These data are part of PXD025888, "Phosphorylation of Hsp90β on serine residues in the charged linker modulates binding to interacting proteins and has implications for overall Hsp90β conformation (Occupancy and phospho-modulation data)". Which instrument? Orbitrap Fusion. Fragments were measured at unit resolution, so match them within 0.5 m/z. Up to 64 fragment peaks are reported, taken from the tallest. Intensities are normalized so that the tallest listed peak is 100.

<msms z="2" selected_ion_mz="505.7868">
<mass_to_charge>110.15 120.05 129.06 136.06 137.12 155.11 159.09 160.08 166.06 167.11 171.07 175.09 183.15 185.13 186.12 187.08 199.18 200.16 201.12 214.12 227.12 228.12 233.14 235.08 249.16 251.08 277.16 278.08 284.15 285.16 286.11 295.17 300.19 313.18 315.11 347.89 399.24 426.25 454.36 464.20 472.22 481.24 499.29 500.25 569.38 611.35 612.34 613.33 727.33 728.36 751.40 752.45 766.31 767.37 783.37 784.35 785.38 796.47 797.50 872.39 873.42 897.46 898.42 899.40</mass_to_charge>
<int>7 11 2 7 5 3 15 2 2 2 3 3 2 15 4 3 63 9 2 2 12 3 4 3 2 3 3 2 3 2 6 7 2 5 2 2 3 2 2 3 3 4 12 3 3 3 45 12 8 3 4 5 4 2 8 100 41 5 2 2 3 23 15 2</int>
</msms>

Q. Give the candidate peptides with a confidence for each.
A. LLGDLWQR[Label:13C(6)15N(4)]
Posterior probability: 99%
Next best: none found

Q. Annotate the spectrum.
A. 159.09 W immonium, 167.11 y1-H2O, 185.13 y1, 199.18 a2, 227.12 b2, 284.15 b3, 295.17 y2-H2O, 313.18 y2, 399.24 b4, 481.24 y3-H2O, 499.29 y3, 500.25 y3 M+1, 612.34 y4, 613.33 y4 M+1, 727.33 y5, 728.36 y5 M+1, 766.31 y6-H2O, 784.35 y6, 785.38 y6 M+1, 897.46 y7, 898.42 y7 M+1

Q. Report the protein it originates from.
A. Activating signal cointegrator 1 complex subunit 2 (ASCC2, Q9H1I8), residues 304 to 311.

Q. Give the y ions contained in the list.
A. y1, y2, y3, y4, y5, y6 and y7.